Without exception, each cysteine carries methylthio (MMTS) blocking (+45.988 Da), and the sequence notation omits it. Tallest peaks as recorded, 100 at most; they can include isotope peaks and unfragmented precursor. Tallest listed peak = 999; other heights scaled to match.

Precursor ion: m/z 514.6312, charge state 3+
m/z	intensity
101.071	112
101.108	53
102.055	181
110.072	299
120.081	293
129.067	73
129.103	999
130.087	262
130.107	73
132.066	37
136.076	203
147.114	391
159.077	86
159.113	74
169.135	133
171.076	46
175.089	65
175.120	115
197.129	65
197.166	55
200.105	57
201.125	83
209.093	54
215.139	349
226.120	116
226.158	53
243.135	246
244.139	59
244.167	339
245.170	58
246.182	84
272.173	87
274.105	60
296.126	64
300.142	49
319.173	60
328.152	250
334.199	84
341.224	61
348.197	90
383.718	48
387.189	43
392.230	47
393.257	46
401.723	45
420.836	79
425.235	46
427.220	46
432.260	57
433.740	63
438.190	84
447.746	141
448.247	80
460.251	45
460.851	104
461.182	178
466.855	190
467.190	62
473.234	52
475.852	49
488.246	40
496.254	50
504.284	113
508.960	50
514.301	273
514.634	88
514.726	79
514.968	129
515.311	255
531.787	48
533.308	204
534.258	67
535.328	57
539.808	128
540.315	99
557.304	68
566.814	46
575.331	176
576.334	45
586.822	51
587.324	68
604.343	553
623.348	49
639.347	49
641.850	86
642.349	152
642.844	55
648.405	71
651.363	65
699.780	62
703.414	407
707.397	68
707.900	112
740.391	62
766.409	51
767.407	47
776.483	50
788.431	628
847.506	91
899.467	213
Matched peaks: 147.11 is y(1) +K | 246.18 is y(2) +V | 393.26 is y(3) +F | 197.13 is y(3)^2 | 535.33 is y(5) +AA | 648.41 is y(6) +I | 776.48 is y(7) +Q | 847.51 is y(8) +A | 586.82 is y(11)^2 +TSH | 707.40 is y(13)^2 +IQ | 348.20 is b(6)^2 | 766.41 is b(7) +A | 383.72 is b(7)^2 | 447.75 is b(8)^2 +Q | 504.28 is b(9)^2 +I | 539.81 is b(10)^2 +A | 575.33 is b(11)^2 +A | 129.10 is y(1)-H2O | 130.09 is y(1)-NH3 | 641.85 is y(12)-H2O^2 | 642.35 is y(12)-NH3^2 | 566.81 is b(11)-NH3^2 | 101.11 is a(1) | 508.96 is precursor-NH3^3 | 514.63 is precursor^3 | 101.07 is Q immonium | 110.07 is H immonium | 120.08 is F immonium | 130.11 is y(1)-H2O 13C | 448.25 is b(8)^2 13C | 514.97 is precursor^3 13C | 587.32 is y(11)^2 13C | 642.84 is y(12)-NH3^2 13C | 707.90 is y(13)^2 13C | 767.41 is b(7) 13C
Possible peptides:
- KIQTSHAQIAAFVK (confidence 99%)
Modifications: none; Elemental formula: C70H116N20O19; Theoretical neutral mass: 1540.8726 Da; Precursor error: -0.5 ppm; Bond coverage: 10 of 13; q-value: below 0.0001; Protein match: Peroxisomal membrane protein PMP27 (PEX11, Q12462); Precursor neutral mass: 1540.872 Da

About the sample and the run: organism=Saccharomyces cerevisiae. Sample details: material: mitochondria; method: Orbitrap Exploris 480, DDA positive mode. Digested with trypsin.